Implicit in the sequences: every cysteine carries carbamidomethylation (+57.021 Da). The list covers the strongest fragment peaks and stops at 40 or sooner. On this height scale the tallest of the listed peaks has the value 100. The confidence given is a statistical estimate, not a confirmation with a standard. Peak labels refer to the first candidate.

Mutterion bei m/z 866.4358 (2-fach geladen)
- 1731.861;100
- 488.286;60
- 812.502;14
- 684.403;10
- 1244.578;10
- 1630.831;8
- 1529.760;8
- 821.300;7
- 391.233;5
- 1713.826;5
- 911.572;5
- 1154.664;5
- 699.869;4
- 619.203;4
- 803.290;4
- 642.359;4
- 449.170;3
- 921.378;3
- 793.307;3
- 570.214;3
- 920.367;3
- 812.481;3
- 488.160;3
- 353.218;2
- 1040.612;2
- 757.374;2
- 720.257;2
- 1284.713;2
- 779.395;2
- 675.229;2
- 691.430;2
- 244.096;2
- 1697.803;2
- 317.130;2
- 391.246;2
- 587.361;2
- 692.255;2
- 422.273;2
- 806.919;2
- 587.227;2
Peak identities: y3 = 391.233 | int. KPVP = 422.273 | b4 = 449.170 | int. DENE = 488.160 | y4 = 488.286 | y5 = 587.361 | y11²⁺ = 642.359 | b6-NH3 = 675.229 | y6 = 684.403 | b6 = 692.255 | y12²⁺ = 699.869 | a7 = 793.307 | b7-H2O = 803.290 | y7 = 812.502 | b7 = 821.300 | y8 = 911.572 | b8 = 920.367 | b8 iso1 = 921.378 | y9 = 1040.612 | y10 = 1154.664 | b11 = 1244.578 | y13 = 1529.760 | y14 = 1630.831 | precursor = 1731.861
Best match: TTMDENEVKPVPPFK [99%]
Modifications: none
Elemental formula: C77H122N18O25S
Mass error: +1.2 ppm
Matched intensity: 87%
Bonds covered: 12 of 14
Taxon: Schizosaccharomyces pombe
Neutral mass: 1730.857 Da

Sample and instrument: Species of origin: Schizosaccharomyces pombe 927. The study identifies translational activators (Cbp7, Cbp8) and partners controlling Cytb and Cox1 synthesis in fission yeast mitochondria. cMyc-tagged Cbp7, Mrh5 and Ppr4 were immunoprecipitated from mitochondrial extracts, with an untagged wild type as control, and co-purifying proteins were identified by LC-MS/MS. Recorded for this sample: material: mitochondria; extract: anti-cMyc immunoprecipitate. Protein cleavage by trypsin. Acquisition instrument: timsTOF Pro.